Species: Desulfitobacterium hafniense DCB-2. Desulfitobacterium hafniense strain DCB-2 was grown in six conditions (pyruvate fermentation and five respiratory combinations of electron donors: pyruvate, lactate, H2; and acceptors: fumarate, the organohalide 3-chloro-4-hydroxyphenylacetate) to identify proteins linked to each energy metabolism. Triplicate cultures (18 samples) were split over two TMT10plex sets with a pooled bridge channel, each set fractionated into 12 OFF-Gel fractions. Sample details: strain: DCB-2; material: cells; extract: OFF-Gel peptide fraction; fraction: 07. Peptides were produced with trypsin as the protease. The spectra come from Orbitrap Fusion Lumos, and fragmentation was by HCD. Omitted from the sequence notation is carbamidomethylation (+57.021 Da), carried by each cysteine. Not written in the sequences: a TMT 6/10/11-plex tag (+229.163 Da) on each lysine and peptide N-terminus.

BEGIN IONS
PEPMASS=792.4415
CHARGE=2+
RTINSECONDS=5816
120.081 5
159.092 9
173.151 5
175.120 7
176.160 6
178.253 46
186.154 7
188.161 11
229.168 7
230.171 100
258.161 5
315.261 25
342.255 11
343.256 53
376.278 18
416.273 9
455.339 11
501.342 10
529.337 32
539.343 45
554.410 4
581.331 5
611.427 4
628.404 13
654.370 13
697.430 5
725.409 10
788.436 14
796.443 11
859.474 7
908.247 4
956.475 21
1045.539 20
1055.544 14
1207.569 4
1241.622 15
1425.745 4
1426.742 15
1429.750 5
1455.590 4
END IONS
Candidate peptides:
1. LWVCAADYK (99%)
Modifications: only the fixed ones
Elemental formula: C68[13C]8H116N14[15N]2O18S
Precursor error: +6.4 ppm
Share of listed intensity explained: 70%
Cleavages seen: 8 of 8
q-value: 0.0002
Neutral mass: 1582.868 Da
Residues the ladder does not order: none
Explained peaks:
y1 376.28
y2 539.34
y3 654.37
y4 725.41
y5 796.44
y6 956.48
y7 1055.54
y8 1241.62
b1 343.26
b2 529.34
b3 628.40
b4 788.44
b5 859.47
b7 1045.54
a1 315.26
a2 501.34
imm. W 159.09
cleaved tag 230.17